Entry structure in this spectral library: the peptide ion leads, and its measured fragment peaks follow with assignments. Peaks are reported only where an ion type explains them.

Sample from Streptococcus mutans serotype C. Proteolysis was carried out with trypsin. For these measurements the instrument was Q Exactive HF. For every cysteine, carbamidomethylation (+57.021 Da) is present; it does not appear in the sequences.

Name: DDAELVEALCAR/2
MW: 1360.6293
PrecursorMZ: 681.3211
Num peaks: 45
102.055 3 imm E
133.043 2 imm C(cam)
159.076 3 int DA-CO
173.092 3 int AE-CO
175.118 14 y1
185.164 4 int LV-CO
187.071 5 int DA
201.086 30 int AE
203.065 10 a2
213.159 3 int LV
215.139 4 int EL-CO
229.118 3 int VE
231.060 46 b2
243.133 4 int EL
246.155 6 y2
274.100 9 a3
284.087 5 b3-H2O
300.156 3 int VEA
302.097 43 b3
314.170 13 int AEL
316.113 8 int DAE
345.158 2 int ALC
389.159 9 y3-NH3
403.144 7 a4
406.185 20 y3
413.128 8 b4-H2O
413.235 3 int AELV
429.196 4 int DAEL
431.139 39 b4
502.246 3 y4-NH3
516.229 3 a5
519.270 21 y4
526.213 4 b5-H2O
544.223 13 b5
573.277 3 y5-NH3
590.306 46 y5
643.289 2 b6
701.342 7 y6-H2O
702.326 3 y6-NH3
719.348 100 y6
818.416 98 y7
931.500 62 y8
1042.541 3 y9-H2O
1060.543 18 y9
1131.578 4 y10
Estimated probability: 0.99